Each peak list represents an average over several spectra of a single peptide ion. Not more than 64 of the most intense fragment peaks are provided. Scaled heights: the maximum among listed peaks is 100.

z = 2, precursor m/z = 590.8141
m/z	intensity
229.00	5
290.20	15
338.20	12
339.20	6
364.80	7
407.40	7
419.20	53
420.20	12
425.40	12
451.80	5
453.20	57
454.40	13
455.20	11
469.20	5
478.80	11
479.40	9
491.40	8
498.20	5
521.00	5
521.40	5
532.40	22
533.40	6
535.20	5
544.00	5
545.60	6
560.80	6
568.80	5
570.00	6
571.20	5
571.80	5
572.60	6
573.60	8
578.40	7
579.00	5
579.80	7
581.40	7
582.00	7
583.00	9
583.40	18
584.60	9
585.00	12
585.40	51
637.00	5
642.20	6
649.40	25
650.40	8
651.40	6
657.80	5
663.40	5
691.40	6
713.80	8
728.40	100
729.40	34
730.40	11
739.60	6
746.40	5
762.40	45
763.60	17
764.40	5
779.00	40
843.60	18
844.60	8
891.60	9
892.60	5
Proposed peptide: E(pyro)LLDPVIEDR
Probability: 99%
Alternatives: none
Elemental formula: C52H85N13O18
Intensity explained: 52%
Bonds covered: 6 of 9
Order taken from the database: E1-L2, P5-V6, D9-R10
Identified fragments:
ion	m/z
y2	290.20
b3	338.20
y6++	364.80
y3	419.20
y3 M+1	420.20
b4	453.20
b4 M+1	454.40
y8++	478.80
y4 or b5-H2O	532.40
b6	649.40
b6 M+1	650.40
y6	728.40
y6 M+1	729.40
b7	762.40
b7 M+1	763.60
b8	891.60
b8 M+1	892.60

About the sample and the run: Taxon: Danio rerio. Peptide fragmentation: CID. Expect fragment mass errors of up to 0.5 m/z.